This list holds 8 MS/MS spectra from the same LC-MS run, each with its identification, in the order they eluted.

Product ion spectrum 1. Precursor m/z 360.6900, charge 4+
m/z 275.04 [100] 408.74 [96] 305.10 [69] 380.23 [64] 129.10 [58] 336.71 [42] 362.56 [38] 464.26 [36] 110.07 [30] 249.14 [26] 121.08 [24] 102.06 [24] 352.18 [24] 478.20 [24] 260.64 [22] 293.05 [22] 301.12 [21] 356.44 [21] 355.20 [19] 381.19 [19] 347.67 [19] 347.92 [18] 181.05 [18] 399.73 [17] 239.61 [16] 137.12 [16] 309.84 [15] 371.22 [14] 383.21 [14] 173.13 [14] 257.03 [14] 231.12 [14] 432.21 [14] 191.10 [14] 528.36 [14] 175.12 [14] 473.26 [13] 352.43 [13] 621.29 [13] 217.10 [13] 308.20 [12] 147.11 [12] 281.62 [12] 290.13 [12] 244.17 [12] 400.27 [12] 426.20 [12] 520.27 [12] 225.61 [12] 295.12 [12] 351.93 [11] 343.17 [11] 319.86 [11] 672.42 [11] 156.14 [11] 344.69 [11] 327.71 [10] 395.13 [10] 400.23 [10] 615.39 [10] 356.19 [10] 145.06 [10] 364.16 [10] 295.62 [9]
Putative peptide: KHDNEGSGSKRPK
Match confidence: confident
Matched intensity: 47%
Protein: X-ray repair cross-complementing protein 6 (XRCC6, P12956)
Organism: Homo sapiens
Annotated peaks:
408.74: y_8²⁺
380.23: y_7²⁺
129.10: y_1-H2O
336.71: y_6²⁺
464.26: y_9-H2O²⁺
110.07: imm(H)
249.14: b_2-NH3
102.06: imm(E)
478.20: b_4-NH3
356.44: precursor-NH3⁴⁺
381.19: b_3
399.73: y_8-H2O²⁺
239.61: b_4-NH3²⁺
371.22: y_7-H2O²⁺
191.10: b_3²⁺
528.36: y_4
473.26: y_9²⁺
308.20: y_5²⁺
147.11: y_1
244.17: y_2
672.42: y_6
327.71: y_6-H2O²⁺
400.23: y_8-NH3²⁺
615.39: y_5
356.19: precursor-H2O⁴⁺
145.06: int. GS
364.16: b_3-NH3

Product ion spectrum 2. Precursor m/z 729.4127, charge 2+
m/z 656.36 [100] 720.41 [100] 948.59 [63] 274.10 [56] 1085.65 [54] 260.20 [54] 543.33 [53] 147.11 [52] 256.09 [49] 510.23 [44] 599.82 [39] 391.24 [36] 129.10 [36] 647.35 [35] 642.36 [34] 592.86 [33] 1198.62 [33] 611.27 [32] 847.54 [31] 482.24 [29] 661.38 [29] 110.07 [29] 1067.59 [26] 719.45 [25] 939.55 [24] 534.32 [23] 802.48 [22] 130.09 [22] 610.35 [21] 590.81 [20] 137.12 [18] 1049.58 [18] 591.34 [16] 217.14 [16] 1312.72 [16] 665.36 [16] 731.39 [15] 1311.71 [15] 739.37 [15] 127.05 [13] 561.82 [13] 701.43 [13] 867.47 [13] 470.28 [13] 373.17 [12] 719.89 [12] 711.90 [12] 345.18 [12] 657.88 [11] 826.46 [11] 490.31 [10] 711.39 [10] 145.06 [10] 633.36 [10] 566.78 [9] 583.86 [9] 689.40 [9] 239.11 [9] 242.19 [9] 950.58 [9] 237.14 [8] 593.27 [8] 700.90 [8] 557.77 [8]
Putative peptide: GSEVHTKKTVMIK
Match confidence: confident
Matched intensity: 79%
Protein: Desmin (DES, P17661)
Organism: Homo sapiens
Annotated peaks:
656.36: b_12²⁺
720.41: precursor-H2O²⁺
948.59: y_8
274.10: b_3
1085.65: y_9
260.20: y_2
543.33: y_9²⁺
147.11: y_1
256.09: b_3-H2O
510.23: b_5
599.82: b_11²⁺
391.24: y_3
129.10: y_1-H2O
647.35: b_12-H2O²⁺
592.86: y_10²⁺
1198.62: b_11
611.27: b_6
847.54: y_7
482.24: a_5
110.07: imm(H)
1067.59: b_10
719.45: y_6
534.32: y_9-H2O²⁺
130.09: y_1-NH3
590.81: b_11-H2O²⁺
1049.58: b_10-H2O
1312.72: b_12 iso1
1311.71: b_12
739.37: b_7
127.05: b_2-H2O
701.43: y_6-H2O
867.47: b_8
373.17: b_4
345.18: a_4
490.31: y_4
145.06: b_2
583.86: y_10-H2O²⁺
239.11: int. HT
242.19: y_2-H2O
237.14: int. VH
593.27: b_6-H2O
700.90: y_12²⁺

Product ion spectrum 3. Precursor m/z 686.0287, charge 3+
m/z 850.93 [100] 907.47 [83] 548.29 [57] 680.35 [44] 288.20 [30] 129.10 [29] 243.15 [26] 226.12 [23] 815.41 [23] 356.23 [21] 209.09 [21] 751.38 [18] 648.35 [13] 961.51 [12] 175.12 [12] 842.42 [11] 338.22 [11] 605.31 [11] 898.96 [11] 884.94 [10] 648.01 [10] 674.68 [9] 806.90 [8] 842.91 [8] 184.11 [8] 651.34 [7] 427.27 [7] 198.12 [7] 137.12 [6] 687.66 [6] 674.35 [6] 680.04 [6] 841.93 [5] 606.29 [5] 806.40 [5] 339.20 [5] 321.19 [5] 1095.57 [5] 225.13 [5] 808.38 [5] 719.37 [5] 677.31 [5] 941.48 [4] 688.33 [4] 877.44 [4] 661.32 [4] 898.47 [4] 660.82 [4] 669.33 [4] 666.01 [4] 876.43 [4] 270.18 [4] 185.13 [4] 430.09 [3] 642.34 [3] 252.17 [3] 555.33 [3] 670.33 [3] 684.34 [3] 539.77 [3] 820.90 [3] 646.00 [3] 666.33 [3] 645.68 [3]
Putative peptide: NKLAQKYDHQREQELR
Match confidence: confident
Matched intensity: 76%
Protein: Calponin-1 (CNN1, P51911)
Organism: Homo sapiens
Annotated peaks:
850.93: y_13²⁺
907.47: y_14²⁺
548.29: y_8²⁺
680.35: precursor-NH3³⁺
288.20: y_2
243.15: b_2
226.12: b_2-NH3
815.41: y_12²⁺
356.23: b_3
751.38: y_11²⁺
648.35: y_15³⁺ iso1
961.51: b_8
175.12: y_1
842.42: y_13-NH3²⁺
338.22: b_3-H2O
605.31: y_14³⁺
898.96: y_14-NH3²⁺
884.94: b_14²⁺
648.01: y_15³⁺
806.90: y_12-NH3²⁺
427.27: b_4
674.35: y_5
841.93: y_13-H2O²⁺
806.40: y_12-H2O²⁺
339.20: b_3-NH3
1095.57: y_8
225.13: b_2-H2O
941.48: b_15²⁺
898.47: y_14-H2O²⁺
876.43: b_14-NH3²⁺
185.13: int. LA
555.33: b_5
539.77: y_8-NH3²⁺

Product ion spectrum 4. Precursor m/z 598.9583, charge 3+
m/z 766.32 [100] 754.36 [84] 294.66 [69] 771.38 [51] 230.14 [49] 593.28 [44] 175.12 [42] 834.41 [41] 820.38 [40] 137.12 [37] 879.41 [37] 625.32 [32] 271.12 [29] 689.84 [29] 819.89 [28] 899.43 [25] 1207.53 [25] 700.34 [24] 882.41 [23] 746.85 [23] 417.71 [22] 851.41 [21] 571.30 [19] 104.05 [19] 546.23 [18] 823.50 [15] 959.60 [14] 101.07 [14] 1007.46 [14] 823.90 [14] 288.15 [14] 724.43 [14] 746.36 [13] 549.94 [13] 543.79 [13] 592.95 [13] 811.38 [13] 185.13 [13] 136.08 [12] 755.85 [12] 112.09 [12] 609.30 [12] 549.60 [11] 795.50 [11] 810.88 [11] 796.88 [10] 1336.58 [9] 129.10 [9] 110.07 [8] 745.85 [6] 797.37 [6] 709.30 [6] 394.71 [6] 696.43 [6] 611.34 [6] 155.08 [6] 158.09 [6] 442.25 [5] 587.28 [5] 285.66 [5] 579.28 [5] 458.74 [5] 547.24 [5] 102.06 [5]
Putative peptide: MREEYGIQAEERQR
Match confidence: confident
Matched intensity: 71%
Protein: Synemin (SYNM, O15061)
Organism: Homo sapiens
Annotated peaks:
766.32: b_6
754.36: y_12²⁺
294.66: y_4²⁺
771.38: y_6-NH3
230.14: y_3²⁺
593.28: precursor-NH3³⁺
175.12: y_1
879.41: b_7
625.32: y_10²⁺
271.12: b_2-NH3
689.84: y_11²⁺
899.43: y_7-NH3
1207.53: b_10
700.34: y_5-NH3
746.85: b_12²⁺
851.41: a_7
571.30: y_4-NH3
104.05: imm(M)
546.23: b_4
101.07: imm(Q)
1007.46: b_8
823.90: y_13-NH3²⁺
288.15: b_2
543.79: y_9²⁺
592.95: precursor-H2O³⁺
811.38: b_13²⁺ iso1
136.08: imm(Y)
112.09: imm(R-NH3)
810.88: b_13²⁺
1336.58: b_11
745.85: y_12-NH3²⁺
709.30: b_5
394.71: y_6²⁺
158.09: y_1-NH3
442.25: y_3-NH3
285.66: y_4-H2O²⁺
458.74: y_7²⁺
102.06: imm(E)

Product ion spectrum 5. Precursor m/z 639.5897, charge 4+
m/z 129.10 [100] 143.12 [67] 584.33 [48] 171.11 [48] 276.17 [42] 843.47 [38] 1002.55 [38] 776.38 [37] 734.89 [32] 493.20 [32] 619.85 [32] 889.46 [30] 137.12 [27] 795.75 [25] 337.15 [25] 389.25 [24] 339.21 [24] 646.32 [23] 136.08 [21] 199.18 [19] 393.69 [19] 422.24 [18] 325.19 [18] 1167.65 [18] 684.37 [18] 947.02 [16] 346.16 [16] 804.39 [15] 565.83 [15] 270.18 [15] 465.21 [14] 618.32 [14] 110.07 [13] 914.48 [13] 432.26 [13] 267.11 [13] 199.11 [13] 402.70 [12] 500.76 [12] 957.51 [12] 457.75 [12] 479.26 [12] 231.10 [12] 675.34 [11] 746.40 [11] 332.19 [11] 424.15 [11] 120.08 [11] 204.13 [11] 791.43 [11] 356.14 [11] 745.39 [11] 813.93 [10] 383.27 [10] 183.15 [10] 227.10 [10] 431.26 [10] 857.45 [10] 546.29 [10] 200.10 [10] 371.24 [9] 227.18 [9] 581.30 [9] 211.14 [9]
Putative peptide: VAPEEHPTLLTEAPLNPKAN[Deamidated]REK
Match confidence: probable
Matched intensity: 48%
Annotated peaks:
129.10: y_1-H2O
143.12: a_2
584.33: y_10²⁺
171.11: b_2
843.47: y_7
734.89: y_13²⁺
493.20: int. PEEH
619.85: y_11²⁺
795.75: y_21³⁺
422.24: y_7²⁺
325.19: int. PLN
1167.65: y_10
684.37: y_12²⁺
947.02: y_17²⁺
465.21: int. EHPT
618.32: y_5
110.07: imm(H)
432.26: y_3
957.51: y_8
479.26: y_8²⁺
791.43: y_14²⁺
356.14: int. PEE

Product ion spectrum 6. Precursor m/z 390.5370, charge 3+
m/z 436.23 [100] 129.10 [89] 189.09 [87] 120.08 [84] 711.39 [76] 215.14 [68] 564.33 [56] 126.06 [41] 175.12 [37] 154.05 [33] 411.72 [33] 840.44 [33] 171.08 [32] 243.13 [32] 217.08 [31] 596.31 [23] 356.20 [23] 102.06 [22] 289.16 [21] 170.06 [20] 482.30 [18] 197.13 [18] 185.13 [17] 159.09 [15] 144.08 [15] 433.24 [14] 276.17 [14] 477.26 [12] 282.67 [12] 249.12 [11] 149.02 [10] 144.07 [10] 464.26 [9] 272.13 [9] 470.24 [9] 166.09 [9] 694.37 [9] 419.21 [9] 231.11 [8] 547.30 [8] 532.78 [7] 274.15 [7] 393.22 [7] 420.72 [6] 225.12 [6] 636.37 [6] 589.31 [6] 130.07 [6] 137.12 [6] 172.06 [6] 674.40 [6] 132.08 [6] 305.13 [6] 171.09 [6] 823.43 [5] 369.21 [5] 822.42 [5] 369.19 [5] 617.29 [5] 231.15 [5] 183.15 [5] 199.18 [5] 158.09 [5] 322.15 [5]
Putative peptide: SELEFKFNR
Match confidence: confident
Matched intensity: 62%
Protein: N-acetylneuraminate-9-phosphate synthase (NANS, Q9NR45)
Organism: Homo sapiens
Annotated peaks:
436.23: y_3
189.09: a_2
120.08: imm(F)
711.39: y_5
215.14: int. EL-CO
564.33: y_4
175.12: y_1
411.72: y_6-H2O²⁺
840.44: y_6
243.13: int. EL
217.08: b_2
356.20: y_5²⁺
102.06: imm(E)
289.16: y_2
276.17: int. FK
477.26: y_7²⁺
282.67: y_4²⁺
272.13: y_2-NH3
694.37: y_5-NH3
419.21: y_3-NH3
547.30: y_4-NH3
532.78: y_8-H2O²⁺
274.15: y_4-NH3²⁺
420.72: y_6²⁺
225.12: int. EL-H2O
823.43: y_6-H2O iso1
822.42: y_6-H2O
158.09: y_1-NH3

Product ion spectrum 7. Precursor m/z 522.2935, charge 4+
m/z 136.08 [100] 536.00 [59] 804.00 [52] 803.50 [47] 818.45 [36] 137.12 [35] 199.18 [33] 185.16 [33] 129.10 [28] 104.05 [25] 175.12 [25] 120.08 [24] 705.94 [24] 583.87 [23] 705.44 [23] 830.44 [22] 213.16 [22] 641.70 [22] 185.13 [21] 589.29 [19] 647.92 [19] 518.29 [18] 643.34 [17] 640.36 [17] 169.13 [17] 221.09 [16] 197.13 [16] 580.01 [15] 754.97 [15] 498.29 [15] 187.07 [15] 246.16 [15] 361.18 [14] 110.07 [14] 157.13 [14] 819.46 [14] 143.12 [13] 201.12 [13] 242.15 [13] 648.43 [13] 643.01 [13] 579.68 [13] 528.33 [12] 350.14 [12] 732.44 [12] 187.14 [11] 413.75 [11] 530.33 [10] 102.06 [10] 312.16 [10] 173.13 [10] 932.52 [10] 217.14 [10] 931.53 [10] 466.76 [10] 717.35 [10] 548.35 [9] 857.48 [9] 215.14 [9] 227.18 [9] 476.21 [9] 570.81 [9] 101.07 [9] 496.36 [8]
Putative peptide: YGEMPVDKAKAPLRELLR
Match confidence: confident
Matched intensity: 43%
Protein: Scaffold protein ILK (ILK, Q13418)
Organism: Homo sapiens
Annotated peaks:
136.08: imm(Y)
536.00: y_14³⁺
804.00: y_14²⁺ iso1
803.50: y_14²⁺
104.05: imm(M)
175.12: y_1
705.94: y_12²⁺ iso1
583.87: y_10²⁺
705.44: y_12²⁺
641.70: y_17³⁺
647.92: y_11²⁺
221.09: b_2
580.01: y_15³⁺ iso1
754.97: y_13²⁺
579.68: y_15³⁺
350.14: b_3
530.33: y_4
102.06: imm(E)
312.16: int. PVD
548.35: y_9²⁺

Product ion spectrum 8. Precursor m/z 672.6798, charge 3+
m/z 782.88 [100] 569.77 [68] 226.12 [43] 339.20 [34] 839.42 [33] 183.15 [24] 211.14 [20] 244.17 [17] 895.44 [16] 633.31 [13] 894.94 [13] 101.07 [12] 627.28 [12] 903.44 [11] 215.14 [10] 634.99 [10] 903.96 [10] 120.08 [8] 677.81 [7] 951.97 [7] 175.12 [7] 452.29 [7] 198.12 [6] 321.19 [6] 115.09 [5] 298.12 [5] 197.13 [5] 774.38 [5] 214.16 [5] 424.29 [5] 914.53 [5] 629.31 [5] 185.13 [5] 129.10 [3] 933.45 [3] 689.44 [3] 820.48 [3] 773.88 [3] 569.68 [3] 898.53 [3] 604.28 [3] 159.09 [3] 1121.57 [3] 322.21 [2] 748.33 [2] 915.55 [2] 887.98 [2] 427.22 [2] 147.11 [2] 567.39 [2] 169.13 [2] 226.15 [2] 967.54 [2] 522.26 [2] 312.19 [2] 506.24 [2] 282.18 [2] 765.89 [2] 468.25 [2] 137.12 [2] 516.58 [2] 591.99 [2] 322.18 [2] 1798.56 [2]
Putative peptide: LPQLPITN[Deamidated]FSRDWQSGR
Match confidence: confident
Matched intensity: 82%
Protein: Filamin-A (FLNA, P21333)
Organism: Homo sapiens
Annotated peaks:
782.88: y_13²⁺
569.77: y_9²⁺
226.12: int. PQ
339.20: b_3
839.42: y_14²⁺
183.15: a_2
211.14: b_2
895.44: y_15-NH3²⁺ iso1
633.31: y_5
894.94: y_15-NH3²⁺
101.07: imm(Q)
627.28: y_10²⁺
903.44: y_15²⁺
215.14: int. IT
634.99: y_16³⁺
120.08: imm(F)
677.81: y_11²⁺
951.97: y_16²⁺
175.12: y_1
452.29: b_4
198.12: int. PQ-CO
321.19: b_3-H2O
197.13: int. IT-H2O
774.38: y_13-NH3²⁺
424.29: a_4
773.88: y_13-H2O²⁺
159.09: imm(W)
748.33: y_6
427.22: int. PITN[Deamidated]
312.19: int. PIT
506.24: int. N[Deamidated]FSR
322.18: b_3-NH3

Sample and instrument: Taxonomy: Homo sapiens. Experimental condition: material: prostate tissue, FFPE radical prostatectomy; extract: whole cell protein extract, FASP digest; method: super-SILAC spike-in, SAX fractionation, Q Exactive. The peptides come from proteins digested with trypsin. The experiment used HCD for fragmentation.